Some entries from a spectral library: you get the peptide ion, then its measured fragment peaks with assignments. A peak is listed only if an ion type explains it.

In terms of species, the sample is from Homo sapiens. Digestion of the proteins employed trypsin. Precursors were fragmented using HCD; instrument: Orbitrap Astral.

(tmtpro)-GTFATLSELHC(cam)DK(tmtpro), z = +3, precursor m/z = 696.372
110.071 991 imm(H)
251.149 130 int. LH
298.096 139 int. HC(cam)
305.216 108 tag ion
411.180 145 int. LHC(cam)
432.218 379 y4^2
451.319 606 y1
463.281 342 b2
479.755 134 y5-H2O^2
566.345 495 y2
610.348 108 b3
681.393 383 b4
726.376 999 y3
764.427 343 b5-H2O
782.434 726 b5
863.445 239 y4
964.551 154 b7-H2O
976.537 98 y5
982.570 159 b7
1093.577 298 b8-H2O
1105.555 145 y6
1111.604 229 b8
1192.599 108 y7
Est. probability: 99%